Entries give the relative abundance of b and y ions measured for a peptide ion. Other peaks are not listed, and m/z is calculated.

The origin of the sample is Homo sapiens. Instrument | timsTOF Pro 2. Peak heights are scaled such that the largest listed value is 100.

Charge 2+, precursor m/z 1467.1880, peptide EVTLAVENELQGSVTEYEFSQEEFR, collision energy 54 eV
514.2872	55	b5
580.2725	63	y4
795.3632	82	y6
1071.4741	100	y8
1464.6278	69	y11
1469.7482	82	b14

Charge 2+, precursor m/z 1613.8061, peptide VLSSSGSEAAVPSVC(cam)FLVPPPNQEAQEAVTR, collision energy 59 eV
375.2350	53	y3
575.3148	51	y5
747.3519	47	b8
818.3890	41	b9
889.4261	42	b10
903.4531	36	y8
988.4946	100	b11
1031.5116	27	y9
1172.5793	43	b13
1242.6073	42	y11
1271.6478	78	b14
1339.6600	17	y12
1436.7129	86	y13

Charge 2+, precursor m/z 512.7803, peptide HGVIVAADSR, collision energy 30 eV
262.1510	59	y2
294.1561	100	b3
377.1779	26	y3
407.2401	24	b4
448.2150	42	y4
506.3085	23	b5
519.2521	44	y5
577.3456	36	b6
618.3206	78	y6
648.3828	36	b7
731.4046	61	y7
763.4097	27	b8
830.4730	46	y8
850.4418	35	b9
887.4945	45	y9

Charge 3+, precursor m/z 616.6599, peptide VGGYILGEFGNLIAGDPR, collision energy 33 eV
272.1717	63	y2
314.6743	72	y6^2
377.1819	13	b4
444.2201	42	y4
490.2660	12	b5
515.2573	100	y5
603.3501	74	b6
628.3413	76	y6
741.4254	28	y7
789.4141	25	b8
912.4897	25	y9
936.4825	31	b9
1059.5582	31	y10
1107.5470	28	b11
1220.6310	18	b12